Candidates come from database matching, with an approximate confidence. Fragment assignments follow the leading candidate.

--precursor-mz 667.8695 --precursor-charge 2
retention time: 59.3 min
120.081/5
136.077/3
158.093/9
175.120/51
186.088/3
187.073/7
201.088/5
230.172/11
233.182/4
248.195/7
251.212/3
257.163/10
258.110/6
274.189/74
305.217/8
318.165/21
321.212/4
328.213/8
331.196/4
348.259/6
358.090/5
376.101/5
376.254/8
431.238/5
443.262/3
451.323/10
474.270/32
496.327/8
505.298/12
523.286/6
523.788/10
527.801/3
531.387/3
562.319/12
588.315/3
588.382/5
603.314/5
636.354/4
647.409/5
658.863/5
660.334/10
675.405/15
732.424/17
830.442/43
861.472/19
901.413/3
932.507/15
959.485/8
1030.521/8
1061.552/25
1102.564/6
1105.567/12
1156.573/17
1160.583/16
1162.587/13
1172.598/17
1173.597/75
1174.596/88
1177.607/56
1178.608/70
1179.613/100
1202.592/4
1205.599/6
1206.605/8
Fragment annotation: 175.12 y1 +R, 274.19 y2 +V, 474.27 y4 +AE, 603.31 y5 +E, 660.33 y6 +G, 830.44 y8 +GL, 959.49 y9 +E, 376.25 b1 +[TMTpro]-A, 505.30 b2 +E, 562.32 b3 +G, 675.41 b4 +L, 732.42 b5 +G, 861.47 b6 +E, 932.51 b7 +A, 1061.55 b8 +E, 158.09 y1-NH3, 257.16 y2-NH3, 348.26 a1, 647.41 a4, 658.86 precursor-H2O 2+, 258.11 int(GEA), 305.22 intact tag
Rank 1: [TMTpro]-AEGLGEAEVR (prob. 99%)
Modified residues: a TMTpro tag on the N-terminus
Molecular formula: C50[13C]7H96N14[15N]2O20
Theoretical neutral mass: 1333.7162 Da
Error: +6.1 ppm
Matched intensity: 38%
Bond coverage: 9 of 9
Protein's organism: Mus musculus

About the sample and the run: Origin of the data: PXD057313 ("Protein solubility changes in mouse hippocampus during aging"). Organism(s): Mus musculus. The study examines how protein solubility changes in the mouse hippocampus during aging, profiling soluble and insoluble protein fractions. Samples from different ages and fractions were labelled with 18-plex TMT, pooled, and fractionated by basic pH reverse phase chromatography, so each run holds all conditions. Sample details: run type: fraction series; material: hippocampus; fraction: 14. Digestion protease: trypsin. The instrument in this experiment was Orbitrap Exploris 480; ions were fragmented by HCD.